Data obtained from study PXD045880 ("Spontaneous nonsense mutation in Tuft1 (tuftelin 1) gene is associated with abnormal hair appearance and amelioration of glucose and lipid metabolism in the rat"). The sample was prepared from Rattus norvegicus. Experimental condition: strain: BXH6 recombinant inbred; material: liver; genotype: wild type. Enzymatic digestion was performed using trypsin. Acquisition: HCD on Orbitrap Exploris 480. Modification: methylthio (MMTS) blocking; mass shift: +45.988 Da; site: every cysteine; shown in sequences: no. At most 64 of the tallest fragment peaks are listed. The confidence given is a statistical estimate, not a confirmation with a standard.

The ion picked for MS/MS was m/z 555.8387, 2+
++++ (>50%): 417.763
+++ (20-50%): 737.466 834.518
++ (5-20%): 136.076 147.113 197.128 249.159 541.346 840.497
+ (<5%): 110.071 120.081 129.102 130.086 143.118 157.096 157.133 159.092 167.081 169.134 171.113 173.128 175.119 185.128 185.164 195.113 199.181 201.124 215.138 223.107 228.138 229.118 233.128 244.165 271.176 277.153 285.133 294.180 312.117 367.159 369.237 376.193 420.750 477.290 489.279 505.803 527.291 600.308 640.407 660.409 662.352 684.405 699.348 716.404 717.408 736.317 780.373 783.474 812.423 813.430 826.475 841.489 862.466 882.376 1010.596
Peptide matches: {"LYPPVPGIVR": "very high, 98%"}
Chemical formula: C54H87N13O12
Calculated monoisotopic mass: 1109.6597 Da
Precursor mass error: +2.8 ppm
Intensity explained: 69%
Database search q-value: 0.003
Residues the ladder does not order: L1-Y2, P6-V9
Identified fragments:
136.076  imm. Y
143.118  int. GI-CO
169.134  int. PV-CO
171.113  int. GI
175.119  y(1)
195.113  int. PP
197.128  int. PV
249.159  a(2)
271.176  y(5)^2
277.153  b(2)
294.180  int. PPV
369.237  y(7)^2
417.763  y(8)^2
541.346  y(5)
640.407  y(6)
737.466  y(7)
834.518  y(8)